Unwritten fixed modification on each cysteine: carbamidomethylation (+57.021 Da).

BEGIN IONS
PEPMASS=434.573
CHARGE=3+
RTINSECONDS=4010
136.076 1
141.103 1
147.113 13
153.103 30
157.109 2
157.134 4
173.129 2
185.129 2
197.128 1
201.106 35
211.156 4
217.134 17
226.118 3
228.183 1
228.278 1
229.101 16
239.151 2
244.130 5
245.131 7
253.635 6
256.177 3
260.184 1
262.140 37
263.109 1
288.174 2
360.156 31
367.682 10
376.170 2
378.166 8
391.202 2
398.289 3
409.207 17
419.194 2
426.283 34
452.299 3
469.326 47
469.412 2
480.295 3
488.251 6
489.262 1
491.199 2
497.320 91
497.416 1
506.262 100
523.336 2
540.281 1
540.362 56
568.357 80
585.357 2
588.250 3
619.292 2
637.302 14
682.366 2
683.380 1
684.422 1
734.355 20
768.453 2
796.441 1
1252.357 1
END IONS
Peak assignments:
* 147.11 = y1
* 201.11 = internal PM-CO
* 217.13 = internal PF-CO
* 228.18 = a2
* 229.10 = internal PM
* 239.15 = b2-NH3
* 244.13 = y2-H2O
* 245.13 = internal PF
* 253.64 = y4^2
* 256.18 = b2
* 262.14 = y2
* 360.16 = internal PFD
* 367.68 = y6^2
* 376.17 = internal MPF
* 391.20 = y3-H2O
* 398.29 = a4
* 409.21 = y3
* 426.28 = b4
* 469.33 = a5
* 480.30 = b5-NH3
* 488.25 = y4-H2O
* 491.20 = internal MPFD
* 497.32 = b5
* 506.26 = y4
* 540.36 = a6
* 568.36 = b6
* 588.25 = internal PMPFD
* 619.29 = y5-H2O
* 637.30 = y5
* 734.36 = y6
Best candidate: RVLGAAPMPFDK
Match probability: 99%
Measured neutral mass: 1300.697 Da
Stretches of unproven order: R1-V2, L3-G4

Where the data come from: The sample was sourced from Bombyx mori. The protein sample was treated with trypsin for digestion. The spectra come from Orbitrap Exploris 480, and fragmentation was by HCD.